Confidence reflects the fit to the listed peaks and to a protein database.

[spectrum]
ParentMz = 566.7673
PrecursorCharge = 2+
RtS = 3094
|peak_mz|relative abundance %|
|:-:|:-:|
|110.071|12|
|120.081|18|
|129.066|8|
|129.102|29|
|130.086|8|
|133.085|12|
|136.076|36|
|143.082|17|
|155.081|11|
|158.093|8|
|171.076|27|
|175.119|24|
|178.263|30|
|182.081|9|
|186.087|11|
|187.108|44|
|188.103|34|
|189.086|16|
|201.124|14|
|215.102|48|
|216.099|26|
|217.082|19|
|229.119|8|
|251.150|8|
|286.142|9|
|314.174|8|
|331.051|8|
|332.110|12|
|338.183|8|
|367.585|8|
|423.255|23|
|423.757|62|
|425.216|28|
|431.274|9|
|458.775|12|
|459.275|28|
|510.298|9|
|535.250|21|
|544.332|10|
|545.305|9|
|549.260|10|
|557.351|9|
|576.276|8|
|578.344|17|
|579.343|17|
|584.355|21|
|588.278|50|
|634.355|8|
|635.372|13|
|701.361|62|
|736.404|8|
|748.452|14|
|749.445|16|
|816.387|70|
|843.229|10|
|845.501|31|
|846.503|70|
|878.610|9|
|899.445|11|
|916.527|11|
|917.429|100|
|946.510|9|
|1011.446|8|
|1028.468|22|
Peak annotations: Imm-Y 136.076, y1-NH3 158.093, y1 175.119, a2 188.103, b2 216.099, y2 338.183, y3 425.216, y4 588.278, y5 701.361, y6 816.387, y7 917.429
Best match: NTTDLYSYR (0.99)
PTMs: none
Elemental formula: C49H73N13O18
Calculated mass: 1131.5197 Da
Matched intensity: 33%
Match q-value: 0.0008
Precursor neutral mass: 1131.520 Da

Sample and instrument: The biological source of the sample is Homo sapiens. Conditions of this sample: clinical group: acute myeloid leukemia; extract: HLA-bound peptides (immunoprecipitation). No protease was used to prepare these peptides. How were the ions fragmented? By HCD.